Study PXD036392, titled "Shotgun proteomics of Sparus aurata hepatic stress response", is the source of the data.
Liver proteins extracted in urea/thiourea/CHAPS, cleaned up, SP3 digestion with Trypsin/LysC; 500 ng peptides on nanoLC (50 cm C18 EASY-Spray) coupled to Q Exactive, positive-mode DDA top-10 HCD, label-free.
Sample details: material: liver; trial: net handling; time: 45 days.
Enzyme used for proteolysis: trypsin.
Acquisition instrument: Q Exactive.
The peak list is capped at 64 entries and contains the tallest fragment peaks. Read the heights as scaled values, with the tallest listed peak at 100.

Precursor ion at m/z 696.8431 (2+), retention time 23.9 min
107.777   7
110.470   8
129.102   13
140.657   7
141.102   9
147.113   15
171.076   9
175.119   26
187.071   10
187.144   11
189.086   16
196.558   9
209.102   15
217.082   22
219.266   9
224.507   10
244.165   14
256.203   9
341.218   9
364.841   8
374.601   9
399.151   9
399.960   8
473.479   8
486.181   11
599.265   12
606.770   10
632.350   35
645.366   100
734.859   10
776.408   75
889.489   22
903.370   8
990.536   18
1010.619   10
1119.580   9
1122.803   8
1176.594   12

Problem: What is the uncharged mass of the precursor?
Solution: 1391.672 Da, from (m/z − 1.00728) × 2.

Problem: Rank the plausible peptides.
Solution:
1. SEGETIMPSTGKR (99%)

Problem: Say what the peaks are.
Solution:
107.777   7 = unassigned
110.470   8 = unassigned
129.102   13 = unassigned
140.657   7 = unassigned
141.102   9 = unassigned
147.113   15 = unassigned
171.076   9 = unassigned
175.119   26 = y1
187.071   10 = int EG
187.144   11 = unassigned
189.086   16 = a2
196.558   9 = unassigned
209.102   15 = unassigned
217.082   22 = b2
219.266   9 = unassigned
224.507   10 = unassigned
244.165   14 = unassigned
256.203   9 = unassigned
341.218   9 = unassigned
364.841   8 = unassigned
374.601   9 = unassigned
399.151   9 = unassigned
399.960   8 = unassigned
473.479   8 = unassigned
486.181   11 = b5-18
599.265   12 = b6-18
606.770   10 = unassigned
632.350   35 = unassigned
645.366   100 = y6
734.859   10 = unassigned
776.408   75 = y7
889.489   22 = y8
903.370   8 = unassigned
990.536   18 = y9
1010.619   10 = unassigned
1119.580   9 = y10
1122.803   8 = unassigned
1176.594   12 = y11

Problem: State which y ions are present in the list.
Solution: y1, y6, y7, y8, y9, y10 and y11.

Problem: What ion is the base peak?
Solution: Ion y6 is the peak at m/z 645.366: the last 6 residues (PSTGKR), charge 1+.